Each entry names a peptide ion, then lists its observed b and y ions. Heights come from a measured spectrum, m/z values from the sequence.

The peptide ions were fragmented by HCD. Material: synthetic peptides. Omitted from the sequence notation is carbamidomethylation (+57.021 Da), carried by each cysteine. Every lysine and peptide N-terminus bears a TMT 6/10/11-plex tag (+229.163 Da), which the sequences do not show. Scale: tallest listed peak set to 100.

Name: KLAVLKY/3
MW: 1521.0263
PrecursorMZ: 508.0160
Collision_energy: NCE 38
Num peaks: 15
294.218 38 b(1)++
350.760 44 b(2)++
386.278 100 b(3)++
435.812 67 b(4)++
492.355 40 b(5)++
539.339 47 y(2)
587.428 8 b(1)
652.423 45 y(3)
700.512 4 b(2)
751.492 30 y(4)
771.549 13 b(3)
822.529 20 y(5)
870.618 13 b(4)
935.613 16 y(6)
983.702 9 b(5)

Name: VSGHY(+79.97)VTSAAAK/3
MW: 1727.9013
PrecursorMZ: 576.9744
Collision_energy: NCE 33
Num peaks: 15
305.679 18 b(4)++
376.276 49 y(1)
427.194 100 b(5)++
447.313 68 y(2)
476.728 74 b(6)++
518.350 78 y(3)
527.252 44 b(7)++
570.768 24 b(8)++
589.387 44 y(4)
606.287 22 b(9)++
610.351 13 b(4)
641.805 21 b(10)++
676.419 50 y(5)
777.467 46 y(6)
876.535 13 y(7)

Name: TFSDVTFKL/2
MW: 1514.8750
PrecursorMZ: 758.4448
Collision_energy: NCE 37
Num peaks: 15
331.218 53 b(1)
478.286 23 b(2)
489.360 36 y(2)
565.318 12 b(3)
636.428 28 y(3)
680.345 100 b(4)
692.897 35 b(8)++
737.476 37 y(4)
779.414 32 b(5)
836.544 35 y(5)
880.461 26 b(6)
951.571 9 y(6)
1027.530 11 b(7)
1038.603 17 y(7)
1185.672 17 y(8)

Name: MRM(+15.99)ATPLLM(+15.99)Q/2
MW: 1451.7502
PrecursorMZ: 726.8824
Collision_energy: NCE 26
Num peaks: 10
147.076 22 y(1)
294.112 44 y(2)
523.788 22 b(7)++
580.330 56 b(8)++
617.333 44 y(5)
653.848 100 b(9)++
836.432 33 b(5)
1046.569 33 b(7)
1159.653 44 b(8)
1306.688 11 b(9)

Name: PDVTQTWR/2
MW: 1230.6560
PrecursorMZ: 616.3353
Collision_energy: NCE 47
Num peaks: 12
175.119 72 y(1)
361.198 17 y(2)
442.250 100 b(2)
462.246 6 y(3)
541.318 33 b(3)
590.305 4 y(4)
642.366 18 b(4)
691.352 5 y(5)
770.425 13 b(5)
790.421 26 y(6)
871.472 2 b(6)
905.448 3 y(7)

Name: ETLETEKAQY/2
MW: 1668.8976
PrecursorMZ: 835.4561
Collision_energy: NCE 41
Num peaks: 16
182.081 3 y(1)
310.140 3 y(2)
359.213 100 b(1)
460.260 90 b(2)
573.345 56 b(3)
645.371 23 b(7)++
680.890 11 b(8)++
702.387 96 b(4)
738.435 31 y(4)
803.435 42 b(5)
867.477 11 y(5)
932.477 52 b(6)
968.525 18 y(6)
1097.568 11 y(7)
1210.652 5 y(8)
1311.699 8 y(9)